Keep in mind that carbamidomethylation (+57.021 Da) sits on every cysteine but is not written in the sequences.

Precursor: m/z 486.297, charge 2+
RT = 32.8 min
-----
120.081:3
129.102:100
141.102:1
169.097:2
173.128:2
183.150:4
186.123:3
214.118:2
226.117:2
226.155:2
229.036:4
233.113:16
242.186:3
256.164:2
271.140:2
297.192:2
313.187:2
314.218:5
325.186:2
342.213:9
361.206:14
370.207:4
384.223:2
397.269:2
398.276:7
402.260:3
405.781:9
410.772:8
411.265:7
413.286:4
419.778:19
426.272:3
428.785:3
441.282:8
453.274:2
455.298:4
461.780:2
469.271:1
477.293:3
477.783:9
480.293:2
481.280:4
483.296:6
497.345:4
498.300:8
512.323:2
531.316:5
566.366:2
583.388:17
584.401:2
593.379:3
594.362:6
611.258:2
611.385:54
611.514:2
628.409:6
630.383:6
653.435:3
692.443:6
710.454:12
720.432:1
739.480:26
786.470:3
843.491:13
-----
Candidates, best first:
- KGGVVGIKVD - 99%
Mods: none
Molecular formula: C43H78N12O13
Matched intensity: 58%
Backbone bonds with an ion: 8 of 9
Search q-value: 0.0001
Source protein: Fructose-bisphosphate aldolase A (ALDOA, P04075)
Protein positions: 101-110
Protein's organism: Homo sapiens
Residues whose order the peaks leave open: G3-V4
Marked peaks: 169.097 = b2-NH3, 186.123 = b2, 214.118 = internal GGV, 226.117 = b3-NH3, 233.113 = y2, 242.186 = internal IK, 256.164 = internal GVV, 297.192 = b7-H2O²⁺, 313.187 = internal GGVV, 314.218 = a4, 325.186 = b4-NH3, 342.213 = b4, 361.206 = y3, 398.276 = internal VGIK, 410.772 = b9-H2O²⁺, 411.265 = b9-NH3²⁺, 413.286 = a5, 419.778 = b9²⁺, 441.282 = b5, 477.293 = p-H2O²⁺, 477.783 = p-NH3²⁺, 480.293 = b6-H2O, 481.280 = b6-NH3, 498.300 = b6, 531.316 = y5, 583.388 = a7, 593.379 = b7-H2O, 594.362 = b7-NH3, 611.385 = b7, 630.383 = y6, 739.480 = b8, 786.470 = y8, 843.491 = y9

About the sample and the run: Source organism: Homo sapiens. Proteins were cut into peptides with Lys-N. The instrument was Orbitrap Eclipse, and the fragmentation method was HCD.